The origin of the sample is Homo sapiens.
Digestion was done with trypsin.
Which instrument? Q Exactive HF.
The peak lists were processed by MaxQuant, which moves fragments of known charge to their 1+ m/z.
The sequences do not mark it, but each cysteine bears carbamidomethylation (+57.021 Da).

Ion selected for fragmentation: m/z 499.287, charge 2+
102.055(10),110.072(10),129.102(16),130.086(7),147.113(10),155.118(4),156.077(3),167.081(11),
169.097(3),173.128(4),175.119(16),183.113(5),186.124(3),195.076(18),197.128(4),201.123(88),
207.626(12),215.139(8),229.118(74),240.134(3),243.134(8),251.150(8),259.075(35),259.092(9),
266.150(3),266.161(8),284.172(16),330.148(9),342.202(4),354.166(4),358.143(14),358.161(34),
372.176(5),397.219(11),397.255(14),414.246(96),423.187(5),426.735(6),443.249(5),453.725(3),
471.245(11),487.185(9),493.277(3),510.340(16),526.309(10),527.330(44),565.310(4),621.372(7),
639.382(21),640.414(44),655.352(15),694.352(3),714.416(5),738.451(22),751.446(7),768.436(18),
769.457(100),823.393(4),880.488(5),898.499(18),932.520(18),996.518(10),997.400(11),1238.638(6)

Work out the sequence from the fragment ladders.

The uncharged mass of the precursor at m/z 499.287 (2+) is 996.559 Da.

With water plus a proton (19.018) as the starting point, the y ladder from the C-terminus reads:
y1 175.119: +156.101 = R
y? 414.246: +239.127 = an unassigned stretch
y? 527.330: +113.084 = L/I
y? 640.414: +113.084 = L/I
y? 769.457: +129.043 = E
y? 898.499: +129.042 = E
Subtracting the last y ion from MH+: 99.07 = V

Starting from a proton (1.007), the b series reads from the N-terminus:
b2 229.118: +228.111 = a mass that would fit D + L/I, or E + V, or M + P
b3 358.161: +129.043 = E
b4 471.245: +113.084 = L/I

These singly charged ions give only part of the sequence: VEELL[239.127]R. Leu and Ile weigh the same, so both are written L.

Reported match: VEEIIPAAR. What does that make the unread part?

239.127: PAA, 239.127 by calculation
Total: 996.560 Da calculated, 996.559 Da from the precursor.

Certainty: 0.99
What each peak is: 102.055 E immonium, 169.097 internal PA, 175.119 y1, 201.123 a2, 207.626 y4++, 215.139 internal EI-CO, 229.118 b2, 240.134 internal PAA, 243.134 internal EI, 259.092 internal EE, 354.166 internal EEI-H2O, 358.161 b3, 372.176 internal EEI, 397.219 y4-NH3, 414.246 y4, 443.249 a4, 471.245 b4, 527.330 y5, 640.414 y6, 751.446 y7-H2O, 769.457 y7, 880.488 y8-H2O, 898.499 y8